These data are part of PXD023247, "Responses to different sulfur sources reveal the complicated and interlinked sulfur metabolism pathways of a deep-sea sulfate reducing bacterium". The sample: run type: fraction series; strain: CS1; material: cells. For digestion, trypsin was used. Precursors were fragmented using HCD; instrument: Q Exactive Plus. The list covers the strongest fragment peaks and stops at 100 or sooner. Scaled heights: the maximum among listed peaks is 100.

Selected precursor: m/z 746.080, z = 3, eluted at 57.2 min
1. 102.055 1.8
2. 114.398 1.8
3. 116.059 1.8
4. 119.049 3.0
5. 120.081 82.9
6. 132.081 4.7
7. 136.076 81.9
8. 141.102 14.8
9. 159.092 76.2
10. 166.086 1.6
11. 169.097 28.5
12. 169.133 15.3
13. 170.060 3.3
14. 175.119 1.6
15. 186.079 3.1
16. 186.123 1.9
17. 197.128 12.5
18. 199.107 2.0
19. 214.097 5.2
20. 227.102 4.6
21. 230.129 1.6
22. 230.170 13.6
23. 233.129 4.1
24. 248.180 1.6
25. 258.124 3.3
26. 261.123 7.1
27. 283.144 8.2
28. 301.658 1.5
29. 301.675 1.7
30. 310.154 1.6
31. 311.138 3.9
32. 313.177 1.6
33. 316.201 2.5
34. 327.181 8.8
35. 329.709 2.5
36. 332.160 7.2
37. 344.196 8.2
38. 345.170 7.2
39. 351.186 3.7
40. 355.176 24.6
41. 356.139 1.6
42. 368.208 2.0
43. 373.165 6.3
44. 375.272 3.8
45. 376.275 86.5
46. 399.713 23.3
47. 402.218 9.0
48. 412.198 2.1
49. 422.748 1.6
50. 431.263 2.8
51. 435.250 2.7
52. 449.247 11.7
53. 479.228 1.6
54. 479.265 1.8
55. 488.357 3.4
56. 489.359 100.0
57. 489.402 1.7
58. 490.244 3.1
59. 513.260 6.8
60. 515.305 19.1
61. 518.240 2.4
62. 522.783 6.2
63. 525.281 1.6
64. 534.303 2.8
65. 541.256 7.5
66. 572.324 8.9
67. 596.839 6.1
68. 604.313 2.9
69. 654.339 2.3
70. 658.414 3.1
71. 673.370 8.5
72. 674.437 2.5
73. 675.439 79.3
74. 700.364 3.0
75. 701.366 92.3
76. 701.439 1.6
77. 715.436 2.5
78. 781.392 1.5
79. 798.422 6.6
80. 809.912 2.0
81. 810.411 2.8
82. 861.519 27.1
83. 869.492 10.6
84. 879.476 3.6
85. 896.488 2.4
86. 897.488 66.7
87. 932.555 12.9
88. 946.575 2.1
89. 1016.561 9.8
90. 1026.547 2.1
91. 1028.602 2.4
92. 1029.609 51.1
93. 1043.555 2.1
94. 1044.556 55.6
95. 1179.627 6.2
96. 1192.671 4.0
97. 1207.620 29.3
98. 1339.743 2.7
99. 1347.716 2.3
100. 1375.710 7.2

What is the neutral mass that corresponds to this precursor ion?
2235.218 Da, calculated as (m/z − 1.00728) × 3.

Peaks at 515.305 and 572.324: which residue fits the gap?
Gap 57.019: glycine (G), residue mass 57.021.

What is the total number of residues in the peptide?
Peptide length = 15 residues.

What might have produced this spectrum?
[+229.1629]-GDLGEPVFYPAWWLK[+229.1629]
Certainty: 99%

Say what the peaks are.
imm E: 102.055
imm F: 120.081
imm Y: 136.076
internal PA-CO: 141.102
imm W: 159.092
internal PA: 169.097
internal PV-CO: 169.133
internal PV: 197.128
internal EP-CO: 199.107
internal EP: 227.102
internal AW-CO: 230.129
cleaved tag: 230.170
internal YP-CO: 233.129
internal AW: 258.124
internal YP: 261.123
internal FY-CO: 283.144
internal FY: 311.138
y3-NH3++: 329.709
internal YPA: 332.160
internal PVF: 344.196
internal WW-CO: 345.170
internal PAW: 355.176
internal WW: 373.165
y1: 376.275
b2: 402.218
y4-NH3++: 422.748
y4++: 431.263
internal FYPA: 479.228
y2: 489.359
b3: 515.305
internal YPAW: 518.240
internal PAWW: 541.256
b4: 572.324
y7++: 596.839
internal PVFYP: 604.313
internal PAWWL: 654.339
y3-NH3: 658.414
a5: 673.370
y3: 675.439
b5: 701.366
b6: 798.422
y4: 861.519
a7: 869.492
b7-H2O: 879.476
b7: 897.488
y5: 932.555
a8: 1016.561
b8-H2O: 1026.547
y6: 1029.609
b8: 1044.556
a9: 1179.627
y7: 1192.671
b9: 1207.620
y8: 1339.743
a11: 1347.716
b11: 1375.710